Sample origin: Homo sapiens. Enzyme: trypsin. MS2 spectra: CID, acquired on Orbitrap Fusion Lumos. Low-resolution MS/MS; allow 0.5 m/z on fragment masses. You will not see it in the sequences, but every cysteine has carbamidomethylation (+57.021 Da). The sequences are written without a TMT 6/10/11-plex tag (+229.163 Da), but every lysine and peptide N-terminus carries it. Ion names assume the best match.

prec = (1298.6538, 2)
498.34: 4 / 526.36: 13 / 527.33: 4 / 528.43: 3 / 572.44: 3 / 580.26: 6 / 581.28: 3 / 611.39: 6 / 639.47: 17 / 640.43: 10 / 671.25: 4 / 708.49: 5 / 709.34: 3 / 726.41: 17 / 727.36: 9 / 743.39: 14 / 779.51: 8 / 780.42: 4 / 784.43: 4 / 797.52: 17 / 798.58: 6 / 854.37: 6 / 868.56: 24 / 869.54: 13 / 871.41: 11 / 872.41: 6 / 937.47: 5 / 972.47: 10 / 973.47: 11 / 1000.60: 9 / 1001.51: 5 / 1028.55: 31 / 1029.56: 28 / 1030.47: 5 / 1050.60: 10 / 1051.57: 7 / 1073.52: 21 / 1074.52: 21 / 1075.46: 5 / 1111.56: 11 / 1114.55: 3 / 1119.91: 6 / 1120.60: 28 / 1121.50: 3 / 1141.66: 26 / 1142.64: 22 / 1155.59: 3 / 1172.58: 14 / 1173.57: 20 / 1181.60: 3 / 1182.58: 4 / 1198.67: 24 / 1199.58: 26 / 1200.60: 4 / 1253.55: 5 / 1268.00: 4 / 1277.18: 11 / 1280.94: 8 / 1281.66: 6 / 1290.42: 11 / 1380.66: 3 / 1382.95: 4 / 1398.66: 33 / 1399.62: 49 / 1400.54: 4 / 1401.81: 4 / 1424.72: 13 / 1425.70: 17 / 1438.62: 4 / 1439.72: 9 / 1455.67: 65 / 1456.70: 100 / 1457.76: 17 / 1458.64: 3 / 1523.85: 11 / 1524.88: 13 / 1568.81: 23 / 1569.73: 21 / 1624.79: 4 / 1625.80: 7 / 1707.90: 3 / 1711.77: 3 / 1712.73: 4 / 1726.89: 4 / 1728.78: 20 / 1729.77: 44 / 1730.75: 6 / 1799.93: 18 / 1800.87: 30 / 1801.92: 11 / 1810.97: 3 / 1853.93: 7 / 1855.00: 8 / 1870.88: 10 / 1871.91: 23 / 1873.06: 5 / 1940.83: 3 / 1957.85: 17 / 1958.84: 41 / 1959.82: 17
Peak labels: y5 (580.26) | y6 +Y (743.39) | y7 +Q (871.41) | y8 +T (972.47) | y9 +T (1073.52) | y10 +V (1172.58) | y12 +PE (1398.66) | y13 +G (1455.67) | y14 +L (1568.81) | y15 +C (1728.78) | y16 +A (1799.93) | y17 +A (1870.88) | y18 +S (1957.85) | b3 +QPA (526.36) | b4 +L (639.47) | b5 +S (726.41) | b6 +A (797.52) | b7 +A (868.56) | b8 +C (1028.55) | b9 +L (1141.66) | b10 +G (1198.67) | b12 +PE (1424.72) | b13 +V (1523.85) | b14 +T (1624.79) | b16 +TQ (1853.93) | y7-NH3 (854.37) | y10-NH3 (1155.59) | y12-H2O (1380.66) | y13-NH3 (1438.62) | y15-NH3 (1711.77) | y18-NH3 (1940.83) | b5-H2O (708.49) | b6-H2O (779.51) | b10-NH3 (1181.60) | b15-H2O (1707.90) | a3 (498.34) | a4 (611.39) | a8 (1000.60) | b3 13C (527.33) | b5 13C (727.36) | b6 13C (798.58) | b7 13C (869.54) | y7 13C (872.41) | b9 13C (1142.64) | b13 13C (1524.88) | y14 13C (1569.73) | y15-NH3 13C (1712.73) | b16 13C (1855.00)
Ranking:
1. QPALSAACLGPEVTTQYGGQYR (prob. 99%)
Explained intensity: 48%
Precursor neutral mass: 2595.293 Da
Order taken from the database: Q1-A3, P11-E12, G18-R22